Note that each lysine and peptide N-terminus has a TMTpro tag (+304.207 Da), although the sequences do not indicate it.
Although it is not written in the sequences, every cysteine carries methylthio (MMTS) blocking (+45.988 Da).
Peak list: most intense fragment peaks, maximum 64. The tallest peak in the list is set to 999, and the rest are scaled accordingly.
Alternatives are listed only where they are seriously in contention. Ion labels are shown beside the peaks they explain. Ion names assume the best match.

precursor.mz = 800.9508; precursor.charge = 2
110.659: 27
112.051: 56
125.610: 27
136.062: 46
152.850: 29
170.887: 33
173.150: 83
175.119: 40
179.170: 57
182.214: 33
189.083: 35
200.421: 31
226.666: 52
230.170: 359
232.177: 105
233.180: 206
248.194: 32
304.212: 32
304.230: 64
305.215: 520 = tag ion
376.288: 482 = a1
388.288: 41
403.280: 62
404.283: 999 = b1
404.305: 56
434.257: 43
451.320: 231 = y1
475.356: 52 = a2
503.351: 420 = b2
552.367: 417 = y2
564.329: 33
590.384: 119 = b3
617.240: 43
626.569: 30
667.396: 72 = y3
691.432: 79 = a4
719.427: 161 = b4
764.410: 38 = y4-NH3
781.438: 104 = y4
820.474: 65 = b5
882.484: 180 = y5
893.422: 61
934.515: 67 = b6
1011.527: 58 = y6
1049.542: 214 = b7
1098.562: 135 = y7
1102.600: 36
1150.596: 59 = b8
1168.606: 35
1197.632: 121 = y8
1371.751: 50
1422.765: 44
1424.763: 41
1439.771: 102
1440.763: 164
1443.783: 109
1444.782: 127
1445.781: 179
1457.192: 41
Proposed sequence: VVSETNDTK
Probability correct: 99%
Competing matches: nothing close
Modified residues: only the fixed ones | Theoretical neutral mass: 1599.8965 Da | Precursor mass error: -5.9 ppm | Backbone bonds with an ion: 8 of 8 | Species: Homo sapiens | Measured neutral mass: 1599.887 Da | Stretches of unproven order: none

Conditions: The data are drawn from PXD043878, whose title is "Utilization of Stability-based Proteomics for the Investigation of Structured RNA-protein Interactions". Organism of origin: Homo sapiens. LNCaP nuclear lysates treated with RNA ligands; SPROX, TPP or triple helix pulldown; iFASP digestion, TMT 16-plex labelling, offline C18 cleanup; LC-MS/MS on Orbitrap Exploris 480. Experimental condition: strain: LNCaP; material: nuclear lysate. The proteins underwent trypsin digestion. MS instrument: Orbitrap Exploris 480 | fragmentation: HCD.